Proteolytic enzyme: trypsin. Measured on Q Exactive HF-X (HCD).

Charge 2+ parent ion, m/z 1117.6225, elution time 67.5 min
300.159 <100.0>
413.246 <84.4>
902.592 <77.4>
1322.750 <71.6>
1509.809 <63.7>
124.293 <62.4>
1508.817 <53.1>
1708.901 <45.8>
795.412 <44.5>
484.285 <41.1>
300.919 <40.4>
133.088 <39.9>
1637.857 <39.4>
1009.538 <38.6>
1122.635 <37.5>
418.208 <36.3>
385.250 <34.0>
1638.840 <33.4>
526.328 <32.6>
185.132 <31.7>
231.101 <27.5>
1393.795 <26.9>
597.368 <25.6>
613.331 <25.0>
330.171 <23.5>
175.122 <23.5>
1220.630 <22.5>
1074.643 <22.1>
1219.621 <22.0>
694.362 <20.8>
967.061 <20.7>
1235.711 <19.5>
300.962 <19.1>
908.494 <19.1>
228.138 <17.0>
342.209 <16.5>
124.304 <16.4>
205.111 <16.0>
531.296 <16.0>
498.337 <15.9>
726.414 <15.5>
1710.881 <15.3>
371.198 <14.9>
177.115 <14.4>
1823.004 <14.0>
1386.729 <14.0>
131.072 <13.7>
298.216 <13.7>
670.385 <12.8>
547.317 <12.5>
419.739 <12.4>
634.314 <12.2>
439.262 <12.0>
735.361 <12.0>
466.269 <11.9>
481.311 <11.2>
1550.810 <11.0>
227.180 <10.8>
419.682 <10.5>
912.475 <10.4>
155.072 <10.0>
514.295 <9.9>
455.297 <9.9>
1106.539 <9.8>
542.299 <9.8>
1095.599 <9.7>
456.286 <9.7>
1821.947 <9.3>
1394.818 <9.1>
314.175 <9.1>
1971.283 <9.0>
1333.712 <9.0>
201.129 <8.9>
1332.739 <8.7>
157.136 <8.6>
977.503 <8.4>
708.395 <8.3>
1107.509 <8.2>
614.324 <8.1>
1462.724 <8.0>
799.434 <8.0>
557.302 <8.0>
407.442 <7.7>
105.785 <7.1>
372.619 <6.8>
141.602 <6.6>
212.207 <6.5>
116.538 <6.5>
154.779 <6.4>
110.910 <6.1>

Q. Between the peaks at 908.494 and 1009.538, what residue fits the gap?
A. Observed 101.044, residue mass 101.048, matched to threonine (T).

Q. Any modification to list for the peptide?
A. Yes, it carries deamidation on N8.

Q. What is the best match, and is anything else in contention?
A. LADLLAEN[Deamidated]ASLLTLTYLGGER
Certainty: secure

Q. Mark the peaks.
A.
157.136 → a2
175.122 → y1
185.132 → b2
227.180 → internal LL
228.138 → internal LGG
298.216 → internal LLA
300.159 → b3
314.175 → internal LAE
342.209 → internal DLL
385.250 → a4
413.246 → b4
418.208 → y4
498.337 → a5
526.328 → b5
531.296 → y5
597.368 → b6
694.362 → y6
708.395 → b7-H2O
726.414 → b7
795.412 → y7
908.494 → y8
912.475 → b9
1009.538 → y9
1122.635 → y10
1235.711 → y11
1322.750 → y12
1393.795 → y13
1508.817 → y14
1509.809 → y14 isotope
1637.857 → y15
1708.901 → y16

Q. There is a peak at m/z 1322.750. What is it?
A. Ion: y12. m/z: 1322.750. Corresponds to the last 12 residues (SLLTLTYLGGER), charge 1+.

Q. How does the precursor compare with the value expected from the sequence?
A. The computed m/z is 1117.5994; the error is therefore +20.7 ppm.